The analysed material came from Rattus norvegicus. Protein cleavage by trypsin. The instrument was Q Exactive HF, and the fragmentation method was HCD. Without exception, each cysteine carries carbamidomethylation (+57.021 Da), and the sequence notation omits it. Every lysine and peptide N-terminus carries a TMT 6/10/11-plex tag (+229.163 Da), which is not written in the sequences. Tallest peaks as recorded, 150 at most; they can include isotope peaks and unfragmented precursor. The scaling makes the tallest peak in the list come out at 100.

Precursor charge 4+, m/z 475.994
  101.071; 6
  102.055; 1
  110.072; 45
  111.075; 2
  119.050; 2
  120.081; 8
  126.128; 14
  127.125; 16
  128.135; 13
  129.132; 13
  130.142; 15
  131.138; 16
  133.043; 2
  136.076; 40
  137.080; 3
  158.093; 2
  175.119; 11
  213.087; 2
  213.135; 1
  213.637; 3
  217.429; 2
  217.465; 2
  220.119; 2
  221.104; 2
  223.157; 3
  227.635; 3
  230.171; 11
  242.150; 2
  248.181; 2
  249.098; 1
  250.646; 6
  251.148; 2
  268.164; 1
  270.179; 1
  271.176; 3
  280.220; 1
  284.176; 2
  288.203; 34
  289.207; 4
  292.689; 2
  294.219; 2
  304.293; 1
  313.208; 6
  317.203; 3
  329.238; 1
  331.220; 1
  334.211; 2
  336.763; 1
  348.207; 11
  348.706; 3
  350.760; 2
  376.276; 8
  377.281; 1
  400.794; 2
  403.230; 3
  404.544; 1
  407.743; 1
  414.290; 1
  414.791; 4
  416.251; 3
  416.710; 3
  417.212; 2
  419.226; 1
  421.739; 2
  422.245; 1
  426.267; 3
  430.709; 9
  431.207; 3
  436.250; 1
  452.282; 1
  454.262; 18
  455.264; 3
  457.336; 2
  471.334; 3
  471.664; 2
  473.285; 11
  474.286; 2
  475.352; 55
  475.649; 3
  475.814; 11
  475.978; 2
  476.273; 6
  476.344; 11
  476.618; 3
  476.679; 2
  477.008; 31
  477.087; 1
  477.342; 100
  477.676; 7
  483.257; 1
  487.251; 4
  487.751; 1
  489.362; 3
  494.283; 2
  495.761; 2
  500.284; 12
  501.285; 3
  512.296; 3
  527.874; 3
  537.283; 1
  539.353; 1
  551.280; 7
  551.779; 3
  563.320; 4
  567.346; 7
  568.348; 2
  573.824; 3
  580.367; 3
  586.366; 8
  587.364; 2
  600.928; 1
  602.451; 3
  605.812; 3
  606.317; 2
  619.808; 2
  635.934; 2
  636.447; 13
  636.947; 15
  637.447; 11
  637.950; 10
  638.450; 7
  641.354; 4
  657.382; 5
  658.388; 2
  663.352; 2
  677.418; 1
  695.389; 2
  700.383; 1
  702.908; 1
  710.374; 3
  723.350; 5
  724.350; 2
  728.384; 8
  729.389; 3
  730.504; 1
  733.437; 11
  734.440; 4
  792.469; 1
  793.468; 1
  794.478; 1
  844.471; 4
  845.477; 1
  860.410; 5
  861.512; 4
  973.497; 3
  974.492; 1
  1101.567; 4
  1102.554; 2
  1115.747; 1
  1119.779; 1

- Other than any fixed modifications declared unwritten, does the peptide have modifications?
  The answer is no.

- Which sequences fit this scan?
  1. WFCHIQHYPDIR, very high

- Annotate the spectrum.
  101.071: immonium Q
110.072: immonium H
111.075: immonium H M+1
120.081: immonium F
126.128: tag reporter
127.125: tag reporter
128.135: tag reporter
129.132: tag reporter
130.142: tag reporter
131.138: tag reporter
133.043: immonium C(cam)
136.076: immonium Y
137.080: immonium Y M+1
158.093: y1-NH3
175.119: y1
213.087: internal PD
230.171: tag ion
242.150: internal IQ
250.646: y4 2+
251.148: y4 2+ M+1
271.176: y2-NH3
288.203: y2
289.207: y2 M+1
403.230: y3
416.251: b1
430.709: b4 2+
431.207: b4 2+ M+1
483.257: y4-NH3
487.251: b5 2+
487.751: b5 2+ M+1
500.284: y4
501.285: y4 M+1
551.280: b6 2+
551.779: b6 2+ M+1
563.320: b2
619.808: b7 2+
663.352: y5
723.350: b3
724.350: b3 M+1
860.410: b4
973.497: b5
974.492: b5 M+1